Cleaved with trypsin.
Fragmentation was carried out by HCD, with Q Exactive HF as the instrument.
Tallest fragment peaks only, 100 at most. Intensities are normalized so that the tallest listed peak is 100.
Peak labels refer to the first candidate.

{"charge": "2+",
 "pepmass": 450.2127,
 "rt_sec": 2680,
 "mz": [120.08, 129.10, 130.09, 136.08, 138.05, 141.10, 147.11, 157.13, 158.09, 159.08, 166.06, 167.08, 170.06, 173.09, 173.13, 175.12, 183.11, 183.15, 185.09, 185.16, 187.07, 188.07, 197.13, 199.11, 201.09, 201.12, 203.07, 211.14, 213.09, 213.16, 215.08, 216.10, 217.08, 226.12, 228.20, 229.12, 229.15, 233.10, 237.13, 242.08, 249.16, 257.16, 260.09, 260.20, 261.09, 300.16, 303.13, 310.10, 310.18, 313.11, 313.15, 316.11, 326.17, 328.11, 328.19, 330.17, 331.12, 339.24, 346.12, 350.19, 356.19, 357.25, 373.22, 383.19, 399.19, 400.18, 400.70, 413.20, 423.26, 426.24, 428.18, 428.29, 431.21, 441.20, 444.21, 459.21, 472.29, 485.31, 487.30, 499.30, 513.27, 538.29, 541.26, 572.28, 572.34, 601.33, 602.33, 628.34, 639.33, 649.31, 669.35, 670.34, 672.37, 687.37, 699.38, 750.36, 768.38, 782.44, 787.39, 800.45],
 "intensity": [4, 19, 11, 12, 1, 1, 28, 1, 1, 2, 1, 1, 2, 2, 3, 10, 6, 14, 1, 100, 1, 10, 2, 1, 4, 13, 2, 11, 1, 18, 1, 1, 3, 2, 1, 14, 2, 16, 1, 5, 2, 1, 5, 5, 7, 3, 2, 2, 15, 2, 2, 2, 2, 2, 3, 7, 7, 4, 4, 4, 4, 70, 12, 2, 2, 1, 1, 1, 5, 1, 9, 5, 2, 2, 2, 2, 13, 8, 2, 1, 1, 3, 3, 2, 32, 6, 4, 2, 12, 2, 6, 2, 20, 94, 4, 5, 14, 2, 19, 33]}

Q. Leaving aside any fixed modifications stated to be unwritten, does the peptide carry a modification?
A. No modification to report.

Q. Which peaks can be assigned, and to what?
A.
y1-H2O 129.10
y1-NH3 130.09
imm Y 136.08
y1 147.11
a2 233.10
b2 261.09
y2 310.18
y3 423.26
y4 538.29
y5 639.33
y6-H2O 750.36
y6 768.38

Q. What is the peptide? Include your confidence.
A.
1. METDLYK	secure

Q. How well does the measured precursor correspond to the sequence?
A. +0.3 ppm, based on a calculated m/z of 450.2126.

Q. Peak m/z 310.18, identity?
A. m/z 310.18, ion y2, the last 2 residues (YK), charge 1+.